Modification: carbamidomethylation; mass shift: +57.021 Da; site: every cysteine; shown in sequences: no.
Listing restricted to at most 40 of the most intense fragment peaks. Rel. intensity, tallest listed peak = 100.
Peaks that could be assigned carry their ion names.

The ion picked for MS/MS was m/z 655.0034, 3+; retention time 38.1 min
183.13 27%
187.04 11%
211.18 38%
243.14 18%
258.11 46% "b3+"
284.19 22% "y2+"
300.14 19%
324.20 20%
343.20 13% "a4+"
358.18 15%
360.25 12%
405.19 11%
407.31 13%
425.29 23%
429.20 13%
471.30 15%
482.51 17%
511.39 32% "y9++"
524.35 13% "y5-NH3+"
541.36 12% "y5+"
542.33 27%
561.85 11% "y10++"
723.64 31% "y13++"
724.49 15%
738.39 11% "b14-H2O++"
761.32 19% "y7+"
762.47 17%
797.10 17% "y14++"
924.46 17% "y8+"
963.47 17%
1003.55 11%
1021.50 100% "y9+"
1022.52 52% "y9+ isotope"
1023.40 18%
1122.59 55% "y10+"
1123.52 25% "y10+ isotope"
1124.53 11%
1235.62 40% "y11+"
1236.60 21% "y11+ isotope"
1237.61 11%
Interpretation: AGEIFPIITPYGYAADHK
Chance of being right: 99%
PTMs: none | Monoisotopic mass: 1961.9887 Da | Bonds covered: 10 of 17 | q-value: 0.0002 | Residues the ladder does not order: A1-E3, P6-I7, G12-Y13, A14-D16, H17-K18

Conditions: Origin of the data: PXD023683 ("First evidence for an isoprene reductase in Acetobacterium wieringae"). The proteins had been digested by trypsin. Instrument used: Orbitrap Fusion Lumos. Fragmentation used: HCD. Fragment tolerance: 0.5 m/z.